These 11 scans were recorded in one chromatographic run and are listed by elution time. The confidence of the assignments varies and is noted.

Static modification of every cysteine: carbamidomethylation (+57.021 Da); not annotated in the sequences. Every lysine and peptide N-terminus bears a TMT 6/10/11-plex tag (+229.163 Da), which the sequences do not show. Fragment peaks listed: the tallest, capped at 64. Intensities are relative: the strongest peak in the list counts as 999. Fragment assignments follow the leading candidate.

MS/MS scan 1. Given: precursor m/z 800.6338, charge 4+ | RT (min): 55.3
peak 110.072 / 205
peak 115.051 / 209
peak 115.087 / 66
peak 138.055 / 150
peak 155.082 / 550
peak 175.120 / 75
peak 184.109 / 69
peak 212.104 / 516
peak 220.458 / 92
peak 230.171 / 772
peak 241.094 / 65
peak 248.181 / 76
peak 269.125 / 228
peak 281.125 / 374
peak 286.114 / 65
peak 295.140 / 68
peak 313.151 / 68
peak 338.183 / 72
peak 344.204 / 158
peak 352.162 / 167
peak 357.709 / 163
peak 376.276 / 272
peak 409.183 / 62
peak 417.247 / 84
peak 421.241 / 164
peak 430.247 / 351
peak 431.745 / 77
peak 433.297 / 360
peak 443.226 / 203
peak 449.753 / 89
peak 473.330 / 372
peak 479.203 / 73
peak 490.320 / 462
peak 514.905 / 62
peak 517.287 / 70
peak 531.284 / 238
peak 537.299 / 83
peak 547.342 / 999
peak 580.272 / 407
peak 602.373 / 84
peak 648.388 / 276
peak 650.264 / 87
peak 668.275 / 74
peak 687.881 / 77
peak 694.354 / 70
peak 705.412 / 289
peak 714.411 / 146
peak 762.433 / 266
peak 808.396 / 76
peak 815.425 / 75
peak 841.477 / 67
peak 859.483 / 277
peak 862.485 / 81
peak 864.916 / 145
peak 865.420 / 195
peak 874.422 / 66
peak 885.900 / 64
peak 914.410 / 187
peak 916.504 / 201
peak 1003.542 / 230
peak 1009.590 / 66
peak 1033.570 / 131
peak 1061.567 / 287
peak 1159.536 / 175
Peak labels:
376.28 → y1 +K
433.30 → y2 +G
490.32 → y3 +G
547.34 → y4 +G
648.39 → y5 +T
705.41 → y6 +G
762.43 → y7 +G
859.48 → y8 +P
430.25 → y8^2
916.50 → y9 +G
1003.54 → y10 +S
1159.54 → b8
580.27 → b8^2
344.20 → y6-18^2
841.48 → y8-18
421.24 → y8-18^2
449.75 → y9-18^2
714.41 → b5-98
357.71 → b5-98^2
1061.57 → b8-98
531.28 → b8-98^2
864.92 → b19-98^2
115.05 → int. GG
155.08 → int. PG
212.10 → int. PGG
269.13 → int. PGGG
313.15 → int. ASGP
230.17 → tag ion
865.42 → b19-98^2 13C
First choice: ARTSS(+79.97)FAEPGGGGGGGGGGPGGSASGPGGTGGGK as its M+1 isotope
Estimated confidence: 45%
Lower-ranked matches: ARTS(+79.97)SFAEPGGGGGGGGGGPGGSASGPGGTGGGK as its M+1 isotope (35%); ART(+79.97)SSFAEPGGGGGGGGGGPGGSASGPGGTGGGK as its M+1 isotope (10%)
Too few site-determining ions to place the modification firmly.
Protein's organism: Mus musculus

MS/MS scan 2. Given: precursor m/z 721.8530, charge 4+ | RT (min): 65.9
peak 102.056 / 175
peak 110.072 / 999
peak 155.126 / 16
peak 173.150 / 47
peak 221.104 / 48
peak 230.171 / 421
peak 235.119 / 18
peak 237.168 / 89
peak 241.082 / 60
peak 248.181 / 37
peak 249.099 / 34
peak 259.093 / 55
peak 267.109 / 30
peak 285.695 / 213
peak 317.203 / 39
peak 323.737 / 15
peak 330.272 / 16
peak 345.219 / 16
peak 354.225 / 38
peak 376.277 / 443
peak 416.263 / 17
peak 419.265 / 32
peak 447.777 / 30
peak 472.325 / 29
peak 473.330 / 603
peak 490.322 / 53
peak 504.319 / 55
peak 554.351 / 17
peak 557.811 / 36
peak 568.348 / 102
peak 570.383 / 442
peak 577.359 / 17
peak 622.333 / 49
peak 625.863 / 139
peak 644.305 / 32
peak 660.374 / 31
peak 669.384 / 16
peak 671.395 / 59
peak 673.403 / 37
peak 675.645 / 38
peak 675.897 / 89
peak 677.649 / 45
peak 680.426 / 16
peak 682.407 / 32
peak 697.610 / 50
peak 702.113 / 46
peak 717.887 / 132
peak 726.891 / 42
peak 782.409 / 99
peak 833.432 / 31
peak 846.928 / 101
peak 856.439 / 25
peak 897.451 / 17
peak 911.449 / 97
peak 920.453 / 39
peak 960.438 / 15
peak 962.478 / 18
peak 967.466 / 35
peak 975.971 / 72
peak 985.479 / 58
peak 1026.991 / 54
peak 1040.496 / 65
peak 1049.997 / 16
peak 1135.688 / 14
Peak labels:
376.28 → y1 +K
473.33 → y2 +P
237.17 → y2^2
570.38 → y3 +P
285.70 → y3^2
354.23 → y4^2 +H
317.20 → b1 +S
419.27 → b3^2 +KY
447.78 → b4^2 +G
504.32 → b5^2 +L
1135.69 → b6 +Q
568.35 → b6^2
625.86 → b7^2 +D
960.44 → b12^2
660.37 → b8-98^2
717.89 → b9-98^2
782.41 → b10-98^2
846.93 → b11-98^2
911.45 → b12-98^2
975.97 → b13-98^2
1040.50 → b14-98^2
235.12 → int. HP
241.08 → int. EE-18
249.10 → int. EH-18
259.09 → int. EE
267.11 → int. EH
102.06 → imm E
110.07 → imm H
230.17 → tag ion
First choice: SKYGLQDS(+79.97)DEEEEEHPPK
Estimated confidence: 99%
Monoisotopic mass: 2883.3784 Da
Protein's organism: Mus musculus

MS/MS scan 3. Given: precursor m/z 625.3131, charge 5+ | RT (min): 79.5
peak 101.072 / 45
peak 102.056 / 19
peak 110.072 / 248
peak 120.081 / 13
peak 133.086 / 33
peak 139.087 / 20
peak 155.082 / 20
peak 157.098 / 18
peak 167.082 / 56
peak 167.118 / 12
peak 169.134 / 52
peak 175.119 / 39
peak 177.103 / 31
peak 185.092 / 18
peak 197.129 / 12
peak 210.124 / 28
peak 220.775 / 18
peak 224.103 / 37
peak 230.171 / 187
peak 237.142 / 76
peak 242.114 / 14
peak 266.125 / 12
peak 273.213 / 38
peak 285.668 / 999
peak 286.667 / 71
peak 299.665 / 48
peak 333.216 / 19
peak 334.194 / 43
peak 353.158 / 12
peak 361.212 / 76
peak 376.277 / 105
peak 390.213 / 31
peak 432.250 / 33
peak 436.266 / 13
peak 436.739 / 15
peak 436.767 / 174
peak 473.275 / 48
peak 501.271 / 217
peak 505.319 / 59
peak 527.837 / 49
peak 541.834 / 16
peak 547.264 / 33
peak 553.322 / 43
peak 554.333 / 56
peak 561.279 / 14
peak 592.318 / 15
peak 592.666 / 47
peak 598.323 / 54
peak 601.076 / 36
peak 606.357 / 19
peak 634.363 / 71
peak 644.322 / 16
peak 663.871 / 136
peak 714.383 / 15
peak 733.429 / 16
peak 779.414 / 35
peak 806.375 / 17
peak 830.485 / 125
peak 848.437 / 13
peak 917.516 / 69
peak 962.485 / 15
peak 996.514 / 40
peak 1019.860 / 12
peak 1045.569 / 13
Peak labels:
376.28 → y1 +K
505.32 → y2 +E
634.36 → y3 +E
733.43 → y4 +V
830.49 → y5 +P
917.52 → y6 +S
1045.57 → y7 +Q
361.21 → b1 +M
432.25 → b2 +A
501.27 → b3-98
598.32 → b4-98
333.22 → a1
224.10 → int. PSG-18
242.11 → int. PSG
353.16 → int. HQS
561.28 → int. PPSAAH
101.07 → imm Q
102.06 → imm E
110.07 → imm H
120.08 → imm F
230.17 → tag ion
First choice: MAS(+79.97)PPPSGPPSAAHTPFHQSPVEEK as its M+1 isotope
Estimated confidence: 75%
Lower-ranked matches: MAS(+79.97)PPPSGPPSAAHTPFHQ(+0.98)SPVEEK (10%)
Either deamidation, or the instrument picked a heavier isotope.
Protein's organism: Mus musculus

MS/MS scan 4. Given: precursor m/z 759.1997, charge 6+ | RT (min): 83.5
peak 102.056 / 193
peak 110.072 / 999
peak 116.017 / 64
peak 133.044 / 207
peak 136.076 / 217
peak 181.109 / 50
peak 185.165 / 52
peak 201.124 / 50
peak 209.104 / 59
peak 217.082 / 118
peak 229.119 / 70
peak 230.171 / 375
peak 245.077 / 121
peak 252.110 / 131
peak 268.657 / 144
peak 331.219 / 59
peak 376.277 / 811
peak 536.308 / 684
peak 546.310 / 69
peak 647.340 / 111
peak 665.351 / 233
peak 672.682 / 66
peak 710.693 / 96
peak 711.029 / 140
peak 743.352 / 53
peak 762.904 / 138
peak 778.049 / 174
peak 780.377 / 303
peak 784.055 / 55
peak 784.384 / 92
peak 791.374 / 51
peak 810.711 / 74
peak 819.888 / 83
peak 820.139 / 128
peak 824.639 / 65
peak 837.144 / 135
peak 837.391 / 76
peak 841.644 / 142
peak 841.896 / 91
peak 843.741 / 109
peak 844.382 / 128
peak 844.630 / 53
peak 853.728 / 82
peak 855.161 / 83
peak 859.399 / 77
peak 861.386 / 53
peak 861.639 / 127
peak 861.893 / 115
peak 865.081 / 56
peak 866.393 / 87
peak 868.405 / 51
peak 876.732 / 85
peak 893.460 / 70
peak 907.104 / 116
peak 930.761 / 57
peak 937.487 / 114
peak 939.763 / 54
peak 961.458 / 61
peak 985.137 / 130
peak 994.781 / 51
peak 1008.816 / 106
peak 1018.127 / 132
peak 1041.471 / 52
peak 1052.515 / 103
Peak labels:
376.28 → y1 +K
536.31 → y2 +C
268.66 → y2^2
665.35 → y3 +E
780.38 → y4 +D
893.46 → y5 +I
331.22 → b1 +T
546.31 → b3 +QS
937.49 → b6 +IYD
1052.52 → b7 +D
762.90 → b9^2 +KN(+0.98)
647.34 → y3-18
181.11 → int. AH-28
201.12 → int. SI
209.10 → int. AH
217.08 → int. ES
229.12 → int. ID
245.08 → int. DE
252.11 → int. HN
102.06 → imm E
110.07 → imm H
133.04 → imm C(cam)
136.08 → imm Y
230.17 → tag ion
First choice: TQSIYDDKN(+0.98)HRESNSNQCVYAAHNS(+79.97)VVIDECK
Estimated confidence: 30%
Lower-ranked matches: TQSIYDDKNHRESNS(+79.97)NQCVYAAHNSVVIDECK as its M+1 isotope (20%); TQSIYDDKNHRES(+79.97)NSNQCVYAAHNSVVIDECK as its M+1 isotope (15%); TQSIYDDKNHRESNSNQCVYAAHNS(+79.97)VVIDECK as its M+1 isotope (15%)

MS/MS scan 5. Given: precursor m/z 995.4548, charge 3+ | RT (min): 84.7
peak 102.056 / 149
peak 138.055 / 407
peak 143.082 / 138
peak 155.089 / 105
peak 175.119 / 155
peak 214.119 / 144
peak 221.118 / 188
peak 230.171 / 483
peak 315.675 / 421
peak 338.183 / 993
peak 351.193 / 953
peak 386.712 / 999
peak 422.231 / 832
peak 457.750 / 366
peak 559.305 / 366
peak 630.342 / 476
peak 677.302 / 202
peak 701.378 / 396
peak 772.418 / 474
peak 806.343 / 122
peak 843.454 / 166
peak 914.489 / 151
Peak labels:
175.12 → y1 +R
338.18 → y2 +Y
677.30 → y5 +HSD
806.34 → y6 +E
559.31 → b5
630.34 → b6 +A
701.38 → b7 +A
772.42 → b8 +A
843.45 → b9 +A
914.49 → b10 +A
143.08 → int. AA
214.12 → int. AAA
102.06 → imm E
230.17 → tag ion
First choice: GGGSAAAAAAAAASGGGVS(+79.97)PDNSIEHSDYR as its M+1 isotope
Estimated confidence: 45%
Lower-ranked matches: GGGSAAAAAAAAASGGGVSPDNS(+79.97)IEHSDYR as its M+1 isotope (25%); GGGSAAAAAAAAAS(+79.97)GGGVSPDNSIEHSDYR as its M+1 isotope (20%)
Too few site-determining ions to place the modification firmly.
Protein's organism: Mus musculus

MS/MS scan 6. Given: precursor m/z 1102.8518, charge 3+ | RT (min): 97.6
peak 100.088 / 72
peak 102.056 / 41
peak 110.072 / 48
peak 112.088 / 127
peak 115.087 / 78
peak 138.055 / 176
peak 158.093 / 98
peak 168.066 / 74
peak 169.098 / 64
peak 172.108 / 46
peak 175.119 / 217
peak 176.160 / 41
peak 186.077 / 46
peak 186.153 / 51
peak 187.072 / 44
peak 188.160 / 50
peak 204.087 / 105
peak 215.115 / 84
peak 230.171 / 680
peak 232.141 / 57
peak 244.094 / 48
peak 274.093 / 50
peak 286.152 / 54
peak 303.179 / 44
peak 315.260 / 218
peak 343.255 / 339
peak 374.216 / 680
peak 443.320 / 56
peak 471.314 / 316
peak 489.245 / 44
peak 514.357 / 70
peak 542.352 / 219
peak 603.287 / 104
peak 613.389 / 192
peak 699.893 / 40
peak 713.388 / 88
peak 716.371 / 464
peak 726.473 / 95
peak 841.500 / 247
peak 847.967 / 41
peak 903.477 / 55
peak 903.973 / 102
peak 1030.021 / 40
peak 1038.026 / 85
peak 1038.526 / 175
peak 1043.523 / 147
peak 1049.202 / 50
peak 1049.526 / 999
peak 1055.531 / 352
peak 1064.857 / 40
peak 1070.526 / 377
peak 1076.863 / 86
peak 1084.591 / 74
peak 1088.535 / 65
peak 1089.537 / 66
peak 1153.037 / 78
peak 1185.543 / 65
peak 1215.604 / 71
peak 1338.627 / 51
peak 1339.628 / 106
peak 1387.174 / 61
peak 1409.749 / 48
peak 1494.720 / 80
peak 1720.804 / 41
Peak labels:
175.12 → y1 +R
232.14 → y2 +G
303.18 → y3 +A
374.22 → y4 +A
489.25 → y5 +D
603.29 → y7 +GG
716.37 → y8 +L
343.26 → b1 +L
471.31 → b2 +Q
542.35 → b3 +A
613.39 → b4 +A
726.47 → b5 +L
841.50 → b6 +D
1084.59 → b8 +NE
713.39 → b12^2
158.09 → y1-17
215.12 → y2-17
286.15 → y3-17
1070.53 → y12-98
1185.54 → y13-98
1339.63 → y15-98
1089.54 → b20-18^2
315.26 → a1
443.32 → a2
514.36 → a3
169.10 → int. PA
187.07 → int. DA
244.09 → int. NE
102.06 → imm E
112.09 → imm R-17
230.17 → tag ion
First choice: LQAALDNEAGGRPAM(+15.99)EPGN(+0.98)GS(+79.97)LDLGGDAAGR
Estimated confidence: 90%
Monoisotopic mass: 3305.5187 Da
Protein's organism: Mus musculus

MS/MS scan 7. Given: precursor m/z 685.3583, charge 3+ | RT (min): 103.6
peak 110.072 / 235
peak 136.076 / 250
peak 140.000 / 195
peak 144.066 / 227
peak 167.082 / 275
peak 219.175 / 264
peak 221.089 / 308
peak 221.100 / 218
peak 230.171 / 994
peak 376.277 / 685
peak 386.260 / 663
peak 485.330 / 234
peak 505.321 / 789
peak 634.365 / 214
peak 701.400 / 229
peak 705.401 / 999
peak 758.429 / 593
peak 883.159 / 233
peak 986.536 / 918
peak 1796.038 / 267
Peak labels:
376.28 → y1 +K
505.32 → y2 +E
634.37 → y3 +E
705.40 → y4 +A
386.26 → b2 +GV
485.33 → b3 +V
230.17 → tag ion
First choice: GVVT(+79.97)N(+0.98)GLDVSPAEEK
Estimated confidence: 50%
Lower-ranked matches: GVVT(+79.97)NGLDVSPAEEK as its M+1 isotope (25%); GVVTNGLDVS(+79.97)PAEEK as its M+1 isotope (15%)
Protein's organism: Mus musculus

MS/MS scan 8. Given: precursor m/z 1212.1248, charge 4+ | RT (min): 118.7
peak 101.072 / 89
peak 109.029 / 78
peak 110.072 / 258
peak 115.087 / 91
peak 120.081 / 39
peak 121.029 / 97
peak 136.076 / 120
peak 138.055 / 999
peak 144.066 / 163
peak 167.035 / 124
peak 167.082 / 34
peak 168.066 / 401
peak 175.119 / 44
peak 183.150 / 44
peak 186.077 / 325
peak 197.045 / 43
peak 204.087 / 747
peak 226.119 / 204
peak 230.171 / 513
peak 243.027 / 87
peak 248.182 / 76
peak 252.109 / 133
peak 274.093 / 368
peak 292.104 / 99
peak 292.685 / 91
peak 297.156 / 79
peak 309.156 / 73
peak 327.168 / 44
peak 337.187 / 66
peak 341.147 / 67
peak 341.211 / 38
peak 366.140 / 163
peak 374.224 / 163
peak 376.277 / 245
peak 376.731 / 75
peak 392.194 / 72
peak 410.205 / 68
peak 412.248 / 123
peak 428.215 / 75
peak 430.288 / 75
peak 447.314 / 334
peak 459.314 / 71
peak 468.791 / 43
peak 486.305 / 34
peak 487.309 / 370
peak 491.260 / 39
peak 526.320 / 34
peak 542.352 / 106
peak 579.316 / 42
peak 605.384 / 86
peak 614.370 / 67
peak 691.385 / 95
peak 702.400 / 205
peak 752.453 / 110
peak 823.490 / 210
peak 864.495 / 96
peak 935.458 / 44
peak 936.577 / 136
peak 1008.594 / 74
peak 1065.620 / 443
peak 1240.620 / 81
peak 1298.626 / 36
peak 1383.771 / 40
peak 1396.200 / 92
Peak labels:
376.28 → y1 +K
447.31 → y2 +A
691.39 → y4 +ED
935.46 → y6 +ED
374.22 → b2 +GS
487.31 → b3 +L
752.45 → b6 +PPA
823.49 → b7 +A
936.58 → b8 +L
1065.62 → b9 +E
430.29 → y2-17
337.19 → y4-18^2
1240.62 → y19-98^2
1396.20 → y22-98^2
459.31 → a3
309.16 → int. PQT-18
327.17 → int. PQT
428.22 → int. PQTT
579.32 → int. PPAALE
101.07 → imm Q
110.07 → imm H
230.17 → tag ion
First choice: GSLPPAALEPQTTVIHNPVDGIKESSDSTNTT(+79.97)IEDEDAK as its M+1 isotope
Estimated confidence: 15%
Lower-ranked matches: GSLPPAALEPQTTVIHNPVDGIKESSDS(+79.97)TNTTIEDEDAK as its M+1 isotope (15%); GSLPPAALEPQTTVIHNPVDGIKESS(+79.97)DSTNTTIEDEDAK as its M+1 isotope (15%); GSLPPAALEPQTTVIHNPVDGIKES(+79.97)SDSTNTTIEDEDAK as its M+1 isotope (15%)
Too few site-determining ions to place the modification firmly.

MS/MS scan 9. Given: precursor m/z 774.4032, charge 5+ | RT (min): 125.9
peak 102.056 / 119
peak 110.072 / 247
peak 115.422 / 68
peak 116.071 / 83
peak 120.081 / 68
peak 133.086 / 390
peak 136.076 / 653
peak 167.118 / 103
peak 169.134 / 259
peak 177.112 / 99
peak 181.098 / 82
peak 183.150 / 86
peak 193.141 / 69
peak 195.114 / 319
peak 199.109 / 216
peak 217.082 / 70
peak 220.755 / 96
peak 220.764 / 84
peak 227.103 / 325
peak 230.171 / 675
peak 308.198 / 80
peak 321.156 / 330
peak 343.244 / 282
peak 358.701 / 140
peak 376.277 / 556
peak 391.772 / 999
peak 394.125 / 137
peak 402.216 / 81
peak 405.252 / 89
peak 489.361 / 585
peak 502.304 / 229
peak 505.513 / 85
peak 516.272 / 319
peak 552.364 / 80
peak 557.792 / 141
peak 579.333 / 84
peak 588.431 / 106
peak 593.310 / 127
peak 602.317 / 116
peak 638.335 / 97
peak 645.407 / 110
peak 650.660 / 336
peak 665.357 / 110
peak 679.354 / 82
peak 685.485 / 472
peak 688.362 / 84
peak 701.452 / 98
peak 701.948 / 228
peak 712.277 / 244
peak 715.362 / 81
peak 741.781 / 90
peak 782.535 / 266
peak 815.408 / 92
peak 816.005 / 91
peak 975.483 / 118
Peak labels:
376.28 → y1 +K
489.36 → y2 +L
588.43 → y3 +V
685.49 → y4 +P
343.24 → y4^2
782.54 → y5 +P
391.77 → y5^2
579.33 → b3 +YSV
358.70 → b4^2 +H
402.22 → b5^2 +S
516.27 → b7^2 +ID
557.79 → b8-98^2
593.31 → b9-98^2
679.35 → b11-98^2
167.12 → int. PP-28
181.10 → int. TP-18
195.11 → int. PP
199.11 → int. TP
227.10 → int. PE
308.20 → int. PPL
405.25 → int. PPPL
502.30 → int. PPPPL
102.06 → imm E
110.07 → imm H
136.08 → imm Y
230.17 → tag ion
First choice: YSVHSIDT(+79.97)AATSTTPPGS(+79.97)PPPPPPLPEPPVLK as its M+2 isotope
Estimated confidence: 30%
Lower-ranked matches: YSVHSIDT(+79.97)AATSTT(+79.97)PPGSPPPPPPLPEPPVLK as its M+2 isotope (25%); YSVHSIDT(+79.97)AATS(+79.97)TTPPGSPPPPPPLPEPPVLK as its M+2 isotope (5%); YSVHSIDTAATSTT(+79.97)PPGS(+79.97)PPPPPPLPEPPVLK as its M+2 isotope (5%)
Too few site-determining ions to place the modification firmly.

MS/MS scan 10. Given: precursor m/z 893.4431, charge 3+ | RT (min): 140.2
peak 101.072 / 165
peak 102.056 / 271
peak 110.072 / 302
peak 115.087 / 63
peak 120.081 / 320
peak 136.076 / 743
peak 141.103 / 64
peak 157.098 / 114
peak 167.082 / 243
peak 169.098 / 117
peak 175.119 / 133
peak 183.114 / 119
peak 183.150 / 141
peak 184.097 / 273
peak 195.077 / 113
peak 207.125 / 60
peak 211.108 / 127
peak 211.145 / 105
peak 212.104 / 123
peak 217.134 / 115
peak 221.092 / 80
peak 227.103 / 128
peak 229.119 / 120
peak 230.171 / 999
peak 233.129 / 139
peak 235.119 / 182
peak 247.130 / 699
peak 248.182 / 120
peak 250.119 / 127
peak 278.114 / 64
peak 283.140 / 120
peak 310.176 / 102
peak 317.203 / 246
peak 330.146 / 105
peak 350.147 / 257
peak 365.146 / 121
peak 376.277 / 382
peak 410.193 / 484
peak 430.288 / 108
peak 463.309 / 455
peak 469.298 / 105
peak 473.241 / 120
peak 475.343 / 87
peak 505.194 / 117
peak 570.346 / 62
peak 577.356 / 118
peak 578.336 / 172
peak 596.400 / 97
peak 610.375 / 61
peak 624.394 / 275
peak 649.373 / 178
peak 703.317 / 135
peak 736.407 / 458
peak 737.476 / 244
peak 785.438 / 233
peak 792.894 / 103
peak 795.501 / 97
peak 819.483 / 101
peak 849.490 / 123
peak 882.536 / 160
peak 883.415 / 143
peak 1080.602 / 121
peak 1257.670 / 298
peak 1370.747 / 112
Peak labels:
376.28 → y1 +K
463.31 → y2 +S
578.34 → y3 +D
649.37 → y4 +A
736.41 → y5 +S
849.49 → y6 +L
317.20 → b1 +S
624.39 → b4 +PPL
737.48 → b5 +L
596.40 → a4
505.19 → int. PYED
102.06 → imm E
120.08 → imm F
136.08 → imm Y
230.17 → tag ion
First choice: SPPLLGSES(+79.97)PYEDFLSADSK as its M+1 isotope
Estimated confidence: 50%
Lower-ranked matches: SPPLLGS(+79.97)ESPYEDFLSADSK as its M+1 isotope (35%); SPPLLGSESPY(+79.97)EDFLSADSK as its M+1 isotope (5%)
Too few site-determining ions to place the modification firmly.
Protein's organism: Mus musculus

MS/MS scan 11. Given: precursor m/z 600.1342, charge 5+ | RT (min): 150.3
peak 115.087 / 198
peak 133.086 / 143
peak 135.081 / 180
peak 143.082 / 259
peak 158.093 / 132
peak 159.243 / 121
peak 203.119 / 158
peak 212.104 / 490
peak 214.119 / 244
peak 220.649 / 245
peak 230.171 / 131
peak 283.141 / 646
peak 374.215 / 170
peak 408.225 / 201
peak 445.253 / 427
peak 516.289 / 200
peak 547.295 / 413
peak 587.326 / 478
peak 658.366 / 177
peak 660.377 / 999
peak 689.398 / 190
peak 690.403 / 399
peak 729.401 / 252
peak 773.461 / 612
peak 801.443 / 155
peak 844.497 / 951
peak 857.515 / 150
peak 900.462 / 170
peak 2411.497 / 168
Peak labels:
374.22 → y4
445.25 → y5 +A
516.29 → y6 +A
587.33 → y7 +A
658.37 → y8 +A
729.40 → y9 +A
547.30 → b3 +ETS
660.38 → b4 +L
773.46 → b5 +L
844.50 → b6 +A
158.09 → y1-17
115.09 → int. AA-28
143.08 → int. AA
212.10 → int. PN
214.12 → int. AAA
283.14 → int. PNA
230.17 → tag ion
First choice: ETSLLAVPGALS(+79.97)PLAIPNAAAAAAAAAAGR as its M+1 isotope
Estimated confidence: 85%
Lower-ranked matches: ETSLLAVPGALS(+79.97)PLAIPN(+0.98)AAAAAAAAAAGR (5%)
Either deamidation, or the instrument picked a heavier isotope.
Monoisotopic mass: 2994.6106 Da
Protein's organism: Mus musculus

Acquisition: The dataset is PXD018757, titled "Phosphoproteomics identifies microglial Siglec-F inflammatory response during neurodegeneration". The biological source of the sample is Mus musculus. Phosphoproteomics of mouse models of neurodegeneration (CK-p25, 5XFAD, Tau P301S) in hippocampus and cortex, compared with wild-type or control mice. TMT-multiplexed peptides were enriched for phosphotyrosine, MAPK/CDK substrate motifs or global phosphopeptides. Sample details: method: TMT labelled, phosphopeptide enrichment, LC-MS/MS. The proteins had been digested by trypsin. Spectra were acquired by HCD fragmentation.